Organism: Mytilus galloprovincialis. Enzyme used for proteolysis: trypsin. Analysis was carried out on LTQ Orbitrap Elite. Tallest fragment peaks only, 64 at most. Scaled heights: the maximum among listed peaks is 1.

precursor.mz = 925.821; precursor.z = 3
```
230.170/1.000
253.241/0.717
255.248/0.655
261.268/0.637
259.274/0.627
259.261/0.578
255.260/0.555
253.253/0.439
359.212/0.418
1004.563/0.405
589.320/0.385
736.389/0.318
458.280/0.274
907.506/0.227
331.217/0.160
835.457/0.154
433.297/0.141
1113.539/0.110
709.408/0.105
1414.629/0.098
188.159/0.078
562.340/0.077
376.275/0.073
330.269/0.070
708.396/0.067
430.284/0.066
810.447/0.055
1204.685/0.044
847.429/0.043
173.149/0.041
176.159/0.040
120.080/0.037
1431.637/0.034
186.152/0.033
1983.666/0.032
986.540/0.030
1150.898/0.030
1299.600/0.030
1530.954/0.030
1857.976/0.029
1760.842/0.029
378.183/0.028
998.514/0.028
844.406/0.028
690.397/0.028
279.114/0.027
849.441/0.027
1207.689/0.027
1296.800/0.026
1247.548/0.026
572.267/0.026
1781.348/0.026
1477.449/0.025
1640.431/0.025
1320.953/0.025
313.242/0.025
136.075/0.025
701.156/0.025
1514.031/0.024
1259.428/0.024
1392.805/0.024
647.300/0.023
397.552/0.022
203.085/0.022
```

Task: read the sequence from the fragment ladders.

The neutral mass of the precursor (m/z 925.821, 3+) is 2774.441 Da.

Starting from water plus a proton (19.018), the y series reads from the C-terminus:
y1 376.275: +357.257 = K(+229.16)
y2 433.297: +57.022 = G
y3 562.340: +129.043 = E
y4 709.408: +147.068 = F
y5 810.447: +101.039 = T
y6 907.506: +97.059 = P
y7 1004.563: +97.057 = P
What remains between the final y ion and the whole peptide (MH+)? 1770.89 = an open gap

The b ladder begins at 1.007 (a proton) and is read from the N-terminus:
b1 359.212: +358.205 = E with the terminal +229.16
b2 458.280: +99.068 = V
b3 589.320: +131.040 = M
b4 736.389: +147.069 = F
b5 835.457: +99.068 = V
b6 998.514: +163.057 = Y
b7 1113.539: +115.025 = D
b? 1299.600: +186.061 = possibly W, or A + D, or E + G (order not shown)
b? 1414.629: +115.029 = D

b 1414.629 plus y 1004.563 differs from the neutral mass plus two protons by 357.26 = K(+229.16)

Sequence with mass gaps: [TMT6plex]-EVMFVYD[gap 186.061]DK[TMT6plex]PPTFEGK[TMT6plex].

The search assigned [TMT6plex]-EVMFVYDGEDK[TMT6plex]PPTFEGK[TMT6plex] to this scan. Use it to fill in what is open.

186.061 = GE (calculated 186.064)
Peptide mass: 2774.445 Da (calculated).

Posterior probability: 99%
Ion assignments: 376.275 y1, 433.297 y2, 562.340 y3, 709.408 y4, 810.447 y5, 907.506 y6, 1004.563 y7, 359.212 b1, 458.280 b2, 589.320 b3, 736.389 b4, 835.457 b5, 998.514 b6, 1113.539 b7, 1299.600 b9, 1414.629 b10, 986.540 y7-H2O, 331.217 a1, 430.284 a2, 708.396 a4, 378.183 int. VMF, 572.267 int. PPTFE, 120.080 F immonium, 136.075 Y immonium, 230.170 cleaved tag